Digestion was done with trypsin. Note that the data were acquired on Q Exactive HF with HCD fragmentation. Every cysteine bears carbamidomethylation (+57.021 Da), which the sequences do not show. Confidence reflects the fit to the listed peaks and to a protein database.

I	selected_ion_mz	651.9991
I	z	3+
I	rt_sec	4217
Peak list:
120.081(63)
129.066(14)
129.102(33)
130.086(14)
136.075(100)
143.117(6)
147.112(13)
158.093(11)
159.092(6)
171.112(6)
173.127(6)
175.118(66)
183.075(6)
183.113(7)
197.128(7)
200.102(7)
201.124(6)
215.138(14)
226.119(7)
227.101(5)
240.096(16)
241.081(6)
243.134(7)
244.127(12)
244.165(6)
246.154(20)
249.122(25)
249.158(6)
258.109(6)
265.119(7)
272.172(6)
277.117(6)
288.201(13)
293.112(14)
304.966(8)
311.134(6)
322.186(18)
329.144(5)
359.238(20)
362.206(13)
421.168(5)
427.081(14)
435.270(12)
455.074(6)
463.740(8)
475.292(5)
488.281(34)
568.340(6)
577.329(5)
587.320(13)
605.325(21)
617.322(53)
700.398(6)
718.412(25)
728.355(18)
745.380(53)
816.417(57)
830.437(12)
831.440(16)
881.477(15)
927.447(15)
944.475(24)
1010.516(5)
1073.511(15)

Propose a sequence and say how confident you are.
DKTFLLYEQAQEEIAR - 0.98

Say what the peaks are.
120.081 imm(F), 136.075 imm(Y), 158.093 y(1)-NH3, 175.118 y(1), 200.102 internal-QA, 215.138 internal-EI-CO, 226.119 b(2)-H2O, 227.101 b(2)-NH3, 240.096 internal-EQ-H2O, 243.134 internal-EI, 244.127 b(2), 246.154 y(2), 249.122 internal-TF, 258.109 internal-EQ, 265.119 internal-YE-CO, 293.112 internal-YE, 311.134 internal-EQA-H2O, 329.144 internal-EQA, 359.238 y(3), 362.206 internal-TFL, 421.168 internal-YEQ, 463.740 y(8)-H2O^2, 475.292 internal-TFLL, 488.281 y(4), 577.329 a(5), 587.320 b(5)-H2O, 605.325 b(5), 617.322 y(5), 700.398 b(6)-H2O, 718.412 b(6), 728.355 y(6)-NH3, 745.380 y(6), 816.417 y(7), 881.477 b(7), 927.447 y(8)-NH3, 944.475 y(8), 1010.516 b(8), 1073.511 y(9)

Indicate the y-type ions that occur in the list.
y1, y2, y3, y4, y5, y6, y7, y8 and y9.

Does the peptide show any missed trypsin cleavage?
Yes, 1; the enzyme did not cut after K2.

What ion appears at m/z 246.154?
m/z 246.154 = y(2); the last 2 residues (AR), charge 1+.